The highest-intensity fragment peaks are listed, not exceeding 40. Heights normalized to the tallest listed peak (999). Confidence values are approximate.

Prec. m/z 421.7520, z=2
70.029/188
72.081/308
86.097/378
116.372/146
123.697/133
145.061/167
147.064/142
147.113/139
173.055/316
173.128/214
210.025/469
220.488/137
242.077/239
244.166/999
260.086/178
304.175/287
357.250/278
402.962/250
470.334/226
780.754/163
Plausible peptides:
1) DGSLILPK, secure
Intensity explained: 55%
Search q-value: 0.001
Source protein: Galaxin-like repeats domain-containing protein (AWC38_SpisGene11963, A0A2B4S4I5)
Species: Stylophora pistillata
Observed mass: 841.489 Da
Peptide ends: one end was not made by the enzyme
Residues whose order the peaks leave open: D1-G2
Peak annotations: [(147.11, "y1 +K"), (244.17, "y2 +P"), (357.25, "y3 +L"), (470.33, "y4 +I"), (173.06, "b2 +DG"), (260.09, "b3 +S"), (242.08, "b3-H2O"), (145.06, "a2"), (86.10, "imm(L/I)")]

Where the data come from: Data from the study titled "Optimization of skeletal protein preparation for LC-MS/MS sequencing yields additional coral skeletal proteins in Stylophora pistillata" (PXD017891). The sample material stems from Stylophora pistillata. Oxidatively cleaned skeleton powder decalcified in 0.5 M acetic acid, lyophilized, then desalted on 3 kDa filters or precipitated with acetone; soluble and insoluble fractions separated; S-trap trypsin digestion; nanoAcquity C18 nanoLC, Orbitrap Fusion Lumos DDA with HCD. Sample conditions: material: skeleton organic matrix; extract: water-insoluble organic matrix (ISOM). The enzyme used for digestion was trypsin. Instrument | Orbitrap Fusion Lumos.